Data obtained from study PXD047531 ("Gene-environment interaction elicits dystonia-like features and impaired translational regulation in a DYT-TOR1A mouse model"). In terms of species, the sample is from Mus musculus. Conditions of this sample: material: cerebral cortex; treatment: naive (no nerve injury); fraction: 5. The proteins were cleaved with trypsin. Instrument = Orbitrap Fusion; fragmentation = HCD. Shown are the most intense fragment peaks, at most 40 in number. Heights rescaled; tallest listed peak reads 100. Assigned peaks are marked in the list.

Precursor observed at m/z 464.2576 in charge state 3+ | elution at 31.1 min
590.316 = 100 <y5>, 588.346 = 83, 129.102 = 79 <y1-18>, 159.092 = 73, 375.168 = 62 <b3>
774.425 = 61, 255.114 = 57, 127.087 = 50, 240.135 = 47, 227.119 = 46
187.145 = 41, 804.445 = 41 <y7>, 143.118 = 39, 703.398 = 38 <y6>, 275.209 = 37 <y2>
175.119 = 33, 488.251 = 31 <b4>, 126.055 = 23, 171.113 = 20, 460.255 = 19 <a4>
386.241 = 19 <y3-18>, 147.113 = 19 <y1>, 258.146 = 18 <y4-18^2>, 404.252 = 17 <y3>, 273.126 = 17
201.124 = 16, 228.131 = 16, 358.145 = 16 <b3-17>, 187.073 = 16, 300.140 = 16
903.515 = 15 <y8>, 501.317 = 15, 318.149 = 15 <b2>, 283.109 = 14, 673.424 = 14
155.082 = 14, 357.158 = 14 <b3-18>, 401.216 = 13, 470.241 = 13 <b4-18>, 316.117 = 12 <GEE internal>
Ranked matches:
#1 [+42.0106]-QFGIVTIGEEKK: 0.80